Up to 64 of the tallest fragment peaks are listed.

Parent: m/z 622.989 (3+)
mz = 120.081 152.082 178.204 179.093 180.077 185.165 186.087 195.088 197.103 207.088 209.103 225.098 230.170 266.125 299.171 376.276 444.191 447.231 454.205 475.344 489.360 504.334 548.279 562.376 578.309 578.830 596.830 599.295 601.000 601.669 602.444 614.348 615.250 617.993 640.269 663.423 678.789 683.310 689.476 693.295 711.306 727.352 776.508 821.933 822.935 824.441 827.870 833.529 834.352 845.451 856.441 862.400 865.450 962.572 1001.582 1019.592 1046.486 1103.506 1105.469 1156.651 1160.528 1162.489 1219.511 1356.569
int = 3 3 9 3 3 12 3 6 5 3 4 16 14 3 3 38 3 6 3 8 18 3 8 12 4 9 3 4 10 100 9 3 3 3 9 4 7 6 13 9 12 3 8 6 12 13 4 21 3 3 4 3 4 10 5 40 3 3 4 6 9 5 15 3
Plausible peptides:
#1 HSSAAADAHGEGSSLLK[+229.1629]	99%
Intensity explained: 49%; Bond coverage: 13 of 16; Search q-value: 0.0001; Protein: Oxidation resistance protein 1 (Oxr1, Q4KMM3); Protein positions: 524-540; Order not shown by the fragments: S3-A5, A6-D7
Peak identities:
internal HG 195.088
a2 197.103
b2-H2O 207.088
internal AH 209.103
b2 225.098
tag ion 230.170
internal AHG 266.125
y1 376.276
b10-H2O^2 444.191
b5 454.205
y2 489.360
y9^2 578.830
y3 602.444
y10^2 614.348
b7 640.269
a8 683.310
y4 689.476
b8-H2O 693.295
b8 711.306
y5 776.508
y15^2 821.933
y6 833.529
y16-H2O^2 856.441
y16^2 865.450
y7 962.572
y8-H2O 1001.582
y8 1019.592
y9 1156.651

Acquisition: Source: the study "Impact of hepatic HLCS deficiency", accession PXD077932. The biological source of the sample is Mus musculus. Conditions of this sample: run type: fraction series; material: liver; genotype: Hlcs floxed; time: 24 h fasted; tmt mix: eGFP-injected control and iCre-injected Hlcs liver knockout; fraction: 11. Proteolytic enzyme: trypsin. These are HCD spectra acquired on Orbitrap Fusion Lumos.